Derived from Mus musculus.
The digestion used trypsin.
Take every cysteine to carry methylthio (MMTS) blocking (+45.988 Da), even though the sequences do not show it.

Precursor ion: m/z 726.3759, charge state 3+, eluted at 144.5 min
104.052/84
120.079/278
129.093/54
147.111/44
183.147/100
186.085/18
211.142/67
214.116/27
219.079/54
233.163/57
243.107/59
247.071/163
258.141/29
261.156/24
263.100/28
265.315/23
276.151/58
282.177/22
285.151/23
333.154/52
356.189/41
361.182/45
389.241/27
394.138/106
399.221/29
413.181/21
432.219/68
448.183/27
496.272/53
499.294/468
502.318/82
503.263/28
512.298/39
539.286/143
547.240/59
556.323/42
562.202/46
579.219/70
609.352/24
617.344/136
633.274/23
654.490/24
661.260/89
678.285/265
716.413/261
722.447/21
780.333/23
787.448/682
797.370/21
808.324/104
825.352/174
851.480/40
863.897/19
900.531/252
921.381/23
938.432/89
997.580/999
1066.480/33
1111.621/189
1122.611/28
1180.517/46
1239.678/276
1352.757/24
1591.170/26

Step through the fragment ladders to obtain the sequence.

The neutral mass of the precursor (m/z 726.3759, 3+) is 2176.106 Da.

Take water plus a proton (19.018) as the start and read the y series from the C-terminus:
y1 147.111: +128.093 = K
y2 276.151: +129.040 = E
y3 389.241: +113.090 = L/I
y4 502.318: +113.077 = L/I
y5 617.344: +115.026 = D
y6 716.413: +99.069 = V
y7 787.448: +71.035 = A
y8 900.531: +113.083 = L/I
y9 997.580: +97.049 = P
y10 1111.621: +114.041 = N
y? 1239.678: +128.057 = a gap (could be Q, or A + G, in either order)
y? 1352.757: +113.079 = L/I
From the end of the y ladder to the whole peptide (MH+): 824.36 = an unresolved gap

b ions in order from the N-terminus, measured from a proton (1.007):
b2 247.071: +246.064 = a gap (could be C(+45.99) + P, or D + M, in either order)
b3 394.138: +147.067 = F
b5 579.219: +185.081 = a gap (could be A + N, or G + Q, in either order)
b6 678.285: +99.066 = V
b7 825.352: +147.067 = F
b8 938.432: +113.080 = L/I
b? 1066.480: +128.048 = a gap (could be Q, or A + G, in either order)

Partial sequence: [gap 246.064]F[gap 185.081]VFL[gap 128.048]NPLAVDLLEK. Any L could be I.

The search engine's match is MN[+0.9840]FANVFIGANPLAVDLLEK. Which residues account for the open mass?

The gap of 246.064 is MN[+0.9840], calculated 246.067.
The gap of 185.081 is AN, calculated 185.080.
The gap of 128.048 is GA, calculated 128.059.
Calculated mass 2176.124 Da; observed 2176.106 Da.

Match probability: 98%
Fragment ions: 147.111 [y1], 276.151 [y2], 389.241 [y3], 502.318 [y4], 617.344 [y5], 716.413 [y6], 787.448 [y7], 900.531 [y8], 997.580 [y9], 499.294 [y9++], 1111.621 [y10], 556.323 [y10++], 1239.678 [y12], 1352.757 [y13], 247.071 [b2], 394.138 [b3], 579.219 [b5], 678.285 [b6], 825.352 [b7], 938.432 [b8], 1066.480 [b10], 258.141 [y2-H2O], 661.260 [b6-NH3], 808.324 [b7-NH3], 219.079 [a2], 183.147 [internal PL-CO], 186.085 [internal AN], 211.142 [internal PL], 214.116 [internal NV], 233.163 [internal FI-CO], 243.107 [internal GAN], 261.156 [internal FI], 263.100 [internal N[+0.9840]F], 282.177 [internal PLA], 285.151 [internal ANV], 333.154 [internal FAN], 356.189 [internal IGAN], 361.182 [internal NVF], 399.221 [internal LAVD], 432.219 [internal FANV], 496.272 [internal PLAVD], 609.352 [internal PLAVDL], 104.052 [imm. M], 120.079 [imm. F]